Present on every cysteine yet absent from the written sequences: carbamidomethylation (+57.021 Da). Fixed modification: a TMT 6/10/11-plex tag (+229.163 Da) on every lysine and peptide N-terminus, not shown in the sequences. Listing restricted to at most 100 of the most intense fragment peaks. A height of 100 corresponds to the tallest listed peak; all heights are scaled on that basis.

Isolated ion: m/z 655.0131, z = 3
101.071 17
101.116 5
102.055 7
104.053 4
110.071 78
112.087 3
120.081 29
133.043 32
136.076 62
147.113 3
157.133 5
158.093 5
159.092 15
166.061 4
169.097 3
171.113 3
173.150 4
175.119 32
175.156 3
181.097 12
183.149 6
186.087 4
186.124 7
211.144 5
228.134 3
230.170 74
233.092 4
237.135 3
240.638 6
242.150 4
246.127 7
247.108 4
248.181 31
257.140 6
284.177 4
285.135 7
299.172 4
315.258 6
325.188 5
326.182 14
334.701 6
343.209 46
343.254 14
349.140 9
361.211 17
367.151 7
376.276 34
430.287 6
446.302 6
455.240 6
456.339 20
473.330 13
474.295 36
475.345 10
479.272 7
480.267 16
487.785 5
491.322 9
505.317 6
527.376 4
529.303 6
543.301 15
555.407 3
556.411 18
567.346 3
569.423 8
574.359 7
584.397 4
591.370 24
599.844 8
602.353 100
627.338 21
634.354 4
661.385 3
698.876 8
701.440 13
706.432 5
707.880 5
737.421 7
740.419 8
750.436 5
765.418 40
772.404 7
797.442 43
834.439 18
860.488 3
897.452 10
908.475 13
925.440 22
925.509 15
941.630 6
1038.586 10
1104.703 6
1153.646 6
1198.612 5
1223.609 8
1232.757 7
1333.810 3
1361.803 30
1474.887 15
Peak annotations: 175.119 (y1), 343.209 (y3), 480.267 (y4), 240.638 (y4^2), 627.338 (y5), 740.419 (y6), 797.442 (y7), 925.509 (y8), 1038.586 (y9), 1198.612 (y10), 361.211 (b1), 474.295 (b2), 602.353 (b3), 765.418 (b4), 925.440 (b5), 1223.609 (b8), 158.093 (y1-NH3), 326.182 (y3-NH3), 908.475 (y8-NH3), 446.302 (a2), 574.359 (a3), 737.421 (a4), 897.452 (a5), 169.097 (int. PA), 171.113 (int. GL), 186.087 (int. QG), 242.150 (int. LQ), 257.140 (int. FH-CO), 285.135 (int. FH), 299.172 (int. LQG), 455.240 (int. GLFH), 101.071 (Q immonium), 104.053 (M immonium), 110.071 (H immonium), 112.087 (R-NH3 immonium), 120.081 (F immonium), 133.043 (C(cam) immonium), 136.076 (Y immonium), 230.170 (whole tag)
Top hit: MLQYCLQGLFHPAR
Match confidence: 0.99
Modifications: only the fixed ones; Precursor error: +0.2 ppm; Share of listed intensity explained: 61%; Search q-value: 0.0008; From protein: Splicing factor 3B subunit 1 (SF3B1, O75533); Precursor neutral mass: 1962.017 Da

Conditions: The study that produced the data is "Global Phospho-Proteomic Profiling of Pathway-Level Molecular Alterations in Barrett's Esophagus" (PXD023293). The sample derives from Homo sapiens. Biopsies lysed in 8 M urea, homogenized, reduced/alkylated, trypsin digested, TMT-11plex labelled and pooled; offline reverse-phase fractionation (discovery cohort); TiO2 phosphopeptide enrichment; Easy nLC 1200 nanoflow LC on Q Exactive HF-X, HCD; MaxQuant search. Sample conditions: material: esophageal biopsy; multiplexed: Barrett's esophagus, paired adjacent normal and non-Barrett's control biopsies. Protease used: trypsin. The instrument used was Q Exactive HF-X. The software merged each recognised isotope cluster into one peak at charge 1.